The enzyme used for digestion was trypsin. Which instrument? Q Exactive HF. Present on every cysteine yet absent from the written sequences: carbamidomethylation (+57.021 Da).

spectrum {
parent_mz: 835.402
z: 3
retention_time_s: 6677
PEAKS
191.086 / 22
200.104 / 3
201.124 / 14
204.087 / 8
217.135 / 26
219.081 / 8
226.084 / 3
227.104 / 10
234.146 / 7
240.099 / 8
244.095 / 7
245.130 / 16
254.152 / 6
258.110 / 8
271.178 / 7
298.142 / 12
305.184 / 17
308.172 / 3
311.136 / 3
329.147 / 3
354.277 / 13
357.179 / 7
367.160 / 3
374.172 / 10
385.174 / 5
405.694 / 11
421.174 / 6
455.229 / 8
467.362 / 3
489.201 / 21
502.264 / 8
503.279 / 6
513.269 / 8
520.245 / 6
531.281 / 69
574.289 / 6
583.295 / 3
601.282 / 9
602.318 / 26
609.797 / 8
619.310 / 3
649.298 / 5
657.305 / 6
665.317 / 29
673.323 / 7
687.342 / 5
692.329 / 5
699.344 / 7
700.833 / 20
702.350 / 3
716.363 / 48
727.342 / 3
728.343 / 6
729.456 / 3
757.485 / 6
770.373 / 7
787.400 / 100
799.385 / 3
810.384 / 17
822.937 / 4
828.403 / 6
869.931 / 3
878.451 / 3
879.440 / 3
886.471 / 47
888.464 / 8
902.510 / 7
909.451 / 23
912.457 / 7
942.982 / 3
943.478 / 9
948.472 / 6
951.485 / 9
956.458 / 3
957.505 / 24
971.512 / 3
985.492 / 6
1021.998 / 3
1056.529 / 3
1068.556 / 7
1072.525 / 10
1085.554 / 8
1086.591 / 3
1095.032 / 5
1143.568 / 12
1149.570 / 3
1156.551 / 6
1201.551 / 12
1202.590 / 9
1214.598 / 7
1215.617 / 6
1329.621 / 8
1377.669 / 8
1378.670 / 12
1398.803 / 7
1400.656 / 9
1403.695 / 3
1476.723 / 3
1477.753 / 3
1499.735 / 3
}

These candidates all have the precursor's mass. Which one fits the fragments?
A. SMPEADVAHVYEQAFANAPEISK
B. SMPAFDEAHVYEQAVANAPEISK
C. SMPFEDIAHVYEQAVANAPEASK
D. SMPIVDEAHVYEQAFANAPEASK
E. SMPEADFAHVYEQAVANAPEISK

Candidate C. Ion types: b and y; matched: 4 for A, 4 for B, 15 for C, 9 for D and 4 for E.

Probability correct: 99%
Marked peaks: 191.086: a2 | 200.104: internal-QA | 217.135: internal-PF-CO | 219.081: b2 | 227.104: internal-PE | 234.146: y2 | 240.099: internal-EQ-H2O | 245.130: internal-PF | 258.110: internal-EQ | 298.142: internal-APE | 305.184: y3 | 308.172: internal-AHV | 311.136: internal-EQA-H2O | 329.147: internal-EQA | 374.172: internal-PFE | 385.174: internal-PEAS | 421.174: internal-YEQ | 489.201: internal-PFED | 513.269: y5-H2O | 520.245: internal-VYEQ | 531.281: y5 | 602.318: y6 | 673.323: internal-PFEDIA | 716.363: y7 | 770.373: y8-NH3 | 787.400: y8 | 886.471: y9 | 948.472: y18-NH3(2+) | 957.505: y10 | 1085.554: y11 | 1095.032: y20(2+) | 1143.568: y21(2+) | 1214.598: y12 | 1377.669: y13 | 1378.670: y13 isotope | 1476.723: y14